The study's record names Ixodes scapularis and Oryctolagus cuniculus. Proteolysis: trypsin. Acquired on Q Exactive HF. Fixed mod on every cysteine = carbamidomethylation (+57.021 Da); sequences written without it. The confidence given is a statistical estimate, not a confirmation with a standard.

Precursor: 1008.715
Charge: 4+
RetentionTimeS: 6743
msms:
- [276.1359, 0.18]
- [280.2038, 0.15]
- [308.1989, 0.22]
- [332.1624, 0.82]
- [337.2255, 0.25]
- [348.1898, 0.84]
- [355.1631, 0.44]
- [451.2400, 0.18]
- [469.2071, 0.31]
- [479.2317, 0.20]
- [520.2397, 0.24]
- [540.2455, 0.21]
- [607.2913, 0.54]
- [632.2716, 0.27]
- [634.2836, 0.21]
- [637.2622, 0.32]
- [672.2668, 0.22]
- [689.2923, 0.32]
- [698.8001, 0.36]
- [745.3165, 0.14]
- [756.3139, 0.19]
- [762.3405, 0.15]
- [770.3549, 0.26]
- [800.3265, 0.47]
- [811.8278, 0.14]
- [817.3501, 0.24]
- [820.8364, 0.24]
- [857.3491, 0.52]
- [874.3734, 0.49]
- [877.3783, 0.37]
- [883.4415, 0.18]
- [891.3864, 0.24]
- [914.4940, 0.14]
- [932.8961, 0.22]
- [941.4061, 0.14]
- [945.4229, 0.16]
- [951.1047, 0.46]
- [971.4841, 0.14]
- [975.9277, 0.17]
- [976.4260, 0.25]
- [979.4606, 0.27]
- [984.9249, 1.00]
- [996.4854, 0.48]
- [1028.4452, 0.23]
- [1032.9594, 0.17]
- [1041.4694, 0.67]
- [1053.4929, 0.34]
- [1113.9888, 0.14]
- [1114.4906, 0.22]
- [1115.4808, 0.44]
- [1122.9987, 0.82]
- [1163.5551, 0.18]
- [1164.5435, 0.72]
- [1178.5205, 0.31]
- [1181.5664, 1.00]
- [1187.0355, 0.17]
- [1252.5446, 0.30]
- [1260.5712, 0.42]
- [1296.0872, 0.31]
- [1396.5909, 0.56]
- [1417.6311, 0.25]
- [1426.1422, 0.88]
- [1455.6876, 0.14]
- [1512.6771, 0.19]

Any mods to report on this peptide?
No, nothing to report.

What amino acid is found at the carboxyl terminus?
K, lysine.

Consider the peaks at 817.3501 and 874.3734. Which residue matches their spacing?
For a gap of 57.0233, the match is glycine (G), with residue mass 57.0215.

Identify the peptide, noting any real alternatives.
1. GGAPQENYGPPIPYAFQYLSQLEDGSHSHEQNGDGSGK | 99%

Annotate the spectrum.
348.1898 = y4+, 520.2397 = y6+, 634.2836 = y7+, 762.3405 = y8+, 891.3864 = y9+, 1028.4452 = y10+, 1115.4808 = y11+, 1252.5446 = y12+, 1396.5909 = y14+, 698.8001 = y14++, 756.3139 = y15++, 820.8364 = y16++, 877.3783 = y17++, 941.4061 = y18++, 984.9249 = y19++, 1041.4694 = y20++, 1122.9987 = y21++, 1187.0355 = y22++, 1260.5712 = y23++, 1296.0872 = y24++, 1426.1422 = y26++, 951.1047 = y26+++, 1053.4929 = y29+++, 540.2455 = b6+, 817.3501 = b8+, 874.3734 = b9+, 1181.5664 = b12+, 745.3165 = y8-NH3+, 811.8278 = y16-H2O++, 932.8961 = y18-NH3++, 975.9277 = y19-H2O++, 1032.9594 = y20-NH3++, 1113.9888 = y21-H2O++, 1114.4906 = y21-NH3++, 1178.5205 = y22-NH3++, 1417.6311 = y26-NH3++, 637.2622 = b7-NH3+, 800.3265 = b8-NH3+, 857.3491 = b9-NH3+, 1163.5551 = b12-H2O+, 1164.5435 = b12-NH3+, 276.1359 = FQ internal, 308.1989 = PPI internal, 332.1624 = PYA internal, 355.1631 = PQE internal, 469.2071 = PQEN internal, 479.2317 = PYAF internal, 607.2913 = PYAFQ internal, 632.2716 = PQENY internal, 689.2923 = PQENYG internal, 770.3549 = PYAFQY internal, 976.4260 = y19-H2O++ isotope

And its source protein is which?
Cuticular protein, putative (8026846, B7PA48, Ixodes scapularis), residues 19 to 56.

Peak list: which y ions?
y4, y6, y7, y8, y9, y10, y11, y12, y14, y15, y16, y17, y18, y19, y20, y21, y22, y23, y24, y26 and y29.